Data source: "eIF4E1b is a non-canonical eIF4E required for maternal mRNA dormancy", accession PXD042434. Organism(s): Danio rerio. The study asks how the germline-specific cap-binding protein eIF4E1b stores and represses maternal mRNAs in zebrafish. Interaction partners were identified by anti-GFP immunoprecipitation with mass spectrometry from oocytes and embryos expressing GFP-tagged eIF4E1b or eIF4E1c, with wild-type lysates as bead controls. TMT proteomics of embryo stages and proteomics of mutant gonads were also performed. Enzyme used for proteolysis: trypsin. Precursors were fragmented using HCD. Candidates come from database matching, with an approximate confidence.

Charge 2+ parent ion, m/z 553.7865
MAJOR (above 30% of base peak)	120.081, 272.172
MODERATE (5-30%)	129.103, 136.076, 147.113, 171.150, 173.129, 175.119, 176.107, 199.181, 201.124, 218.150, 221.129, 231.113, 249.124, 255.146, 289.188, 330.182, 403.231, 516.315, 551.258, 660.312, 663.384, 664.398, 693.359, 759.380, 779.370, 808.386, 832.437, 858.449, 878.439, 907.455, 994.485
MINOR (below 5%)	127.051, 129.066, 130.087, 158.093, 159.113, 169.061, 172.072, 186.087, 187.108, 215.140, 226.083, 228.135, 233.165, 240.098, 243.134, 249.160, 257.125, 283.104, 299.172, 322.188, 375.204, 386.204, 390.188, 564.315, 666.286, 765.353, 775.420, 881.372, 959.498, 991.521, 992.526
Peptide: FTVVSWDPR
Probability correct: 0.99
Other candidates: none
Theoretical neutral mass: 1105.5556 Da
Mass error: +2.5 ppm
Bond coverage: 6 of 8
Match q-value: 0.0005
Protein: Biphenyl hydrolase like (bphl, A0A0G2KLD8)
Taxon: Danio rerio
Residues whose order the peaks leave open: S5-D7
Fragment annotation: 272.17 is y2; 120.08 is Imm-F; 231.11 is b2-H2O; 221.13 is a2; 330.18 is b3-H2O; 759.38 is y6; 660.31 is y5; 249.12 is b2; 175.12 is y1; 858.45 is y7; 173.13 is int(TV-CO); 201.12 is int(TV); 255.15 is y2-NH3; 187.11 is int(VS); 159.11 is int(VS-CO); 959.50 is y8; 158.09 is y1-NH3
Likely co-fragmented peptide: LGEHNIDVLEGNEQFINAAK/4 at m/z 553.53, with 147.11 is y1; 218.15 is y2; 289.19 is y3; 403.23 is y4; 516.32 is y5; 551.26 is b5; 663.38 is y6; 779.37 is b7; 878.44 is b8; 991.52 is b9